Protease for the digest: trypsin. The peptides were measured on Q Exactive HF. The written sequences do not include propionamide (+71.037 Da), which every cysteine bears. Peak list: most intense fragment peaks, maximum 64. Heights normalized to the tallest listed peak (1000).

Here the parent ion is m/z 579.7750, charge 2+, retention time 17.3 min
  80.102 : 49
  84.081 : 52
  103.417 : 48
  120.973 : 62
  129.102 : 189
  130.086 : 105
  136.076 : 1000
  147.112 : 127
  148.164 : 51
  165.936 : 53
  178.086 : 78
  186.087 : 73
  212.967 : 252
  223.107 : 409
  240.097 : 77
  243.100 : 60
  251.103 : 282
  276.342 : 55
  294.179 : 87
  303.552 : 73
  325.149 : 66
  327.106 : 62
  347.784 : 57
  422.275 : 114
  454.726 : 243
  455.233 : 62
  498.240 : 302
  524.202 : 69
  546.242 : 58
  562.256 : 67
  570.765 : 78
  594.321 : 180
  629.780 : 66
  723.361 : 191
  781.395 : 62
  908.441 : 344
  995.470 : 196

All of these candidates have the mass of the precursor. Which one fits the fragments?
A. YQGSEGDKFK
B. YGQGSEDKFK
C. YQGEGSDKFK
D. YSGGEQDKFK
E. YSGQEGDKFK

Best fit: E

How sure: 0.99
Explained peaks: 84.08 imm. K-NH3, 129.10 y1-H2O, 130.09 y1-NH3, 136.08 imm. Y, 147.11 y1, 186.09 GQ internal, 223.11 a2, 251.10 b2, 294.18 y2, 422.28 y3, 454.73 y8++, 498.24 y9++, 570.77 parent-H2O++, 594.32 y5, 723.36 y6, 908.44 y8, 995.47 y9